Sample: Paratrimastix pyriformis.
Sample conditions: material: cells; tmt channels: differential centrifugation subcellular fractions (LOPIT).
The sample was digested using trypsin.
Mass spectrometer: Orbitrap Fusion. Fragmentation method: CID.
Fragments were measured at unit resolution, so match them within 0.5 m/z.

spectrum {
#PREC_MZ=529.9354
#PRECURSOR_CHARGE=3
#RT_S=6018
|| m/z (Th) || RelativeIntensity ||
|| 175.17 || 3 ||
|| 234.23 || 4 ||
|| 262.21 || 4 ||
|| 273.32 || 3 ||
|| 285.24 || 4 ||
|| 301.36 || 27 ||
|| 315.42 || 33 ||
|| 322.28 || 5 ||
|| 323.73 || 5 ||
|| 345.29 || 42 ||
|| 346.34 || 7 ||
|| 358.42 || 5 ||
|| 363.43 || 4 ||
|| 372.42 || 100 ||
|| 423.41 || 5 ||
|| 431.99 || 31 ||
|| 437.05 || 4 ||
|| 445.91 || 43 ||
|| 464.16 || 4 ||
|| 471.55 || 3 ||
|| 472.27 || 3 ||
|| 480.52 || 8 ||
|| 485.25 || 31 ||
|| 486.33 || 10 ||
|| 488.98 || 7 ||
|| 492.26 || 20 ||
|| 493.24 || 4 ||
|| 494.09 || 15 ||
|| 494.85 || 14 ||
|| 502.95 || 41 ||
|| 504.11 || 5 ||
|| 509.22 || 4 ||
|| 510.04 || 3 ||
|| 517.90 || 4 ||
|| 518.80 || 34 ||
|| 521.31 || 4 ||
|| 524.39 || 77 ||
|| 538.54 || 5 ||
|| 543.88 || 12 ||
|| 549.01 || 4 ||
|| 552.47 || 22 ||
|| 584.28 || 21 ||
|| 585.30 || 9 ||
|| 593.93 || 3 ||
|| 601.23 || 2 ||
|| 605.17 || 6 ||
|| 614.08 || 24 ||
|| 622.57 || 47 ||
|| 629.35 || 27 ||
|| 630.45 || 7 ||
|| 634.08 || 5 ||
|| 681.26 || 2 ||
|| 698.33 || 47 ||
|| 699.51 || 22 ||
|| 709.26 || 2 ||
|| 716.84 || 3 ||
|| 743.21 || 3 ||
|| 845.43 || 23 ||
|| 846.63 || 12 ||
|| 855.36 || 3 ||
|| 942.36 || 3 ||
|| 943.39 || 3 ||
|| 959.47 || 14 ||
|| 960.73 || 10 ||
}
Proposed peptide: [TMT6plex]-DFHNFNVYFR
Conf.: firm, 99%
PTMs: a TMT 6/10/11-plex tag on the N-terminus
Chemical formula: C73[13C]4H103N18[15N]O18
Monoisotopic mass: 1586.7833 Da
Intensity explained: 62%
Bond coverage: 9 of 9
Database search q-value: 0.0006
From protein: Cobalamin synthesis protein P47K (PAPYR_6463, A0ABQ8UME8)
Precursor neutral mass: 1586.784 Da
Order taken from the database: none
Fragment annotation: y1 (175.17) | b3 2+ (315.42) | y2 (322.28) | b1 (345.29) | b4 2+ (372.42) | y6 2+ (423.41) | b5 2+ (445.91) | y7 2+ (480.52) | y3 (485.25) | y3 isotope (486.33) | b2 (492.26) | b2 isotope (493.24) | b6 2+ (502.95) | y8 2+ (549.01) | b7 2+ (552.47) | y4 (584.28) | y4 isotope (585.30) | a3 (601.23) | y9 2+ (622.57) | b3 (629.35) | b3 isotope (630.45) | y5 (698.33) | y5 isotope (699.51) | y6 (845.43) | y7 (959.47)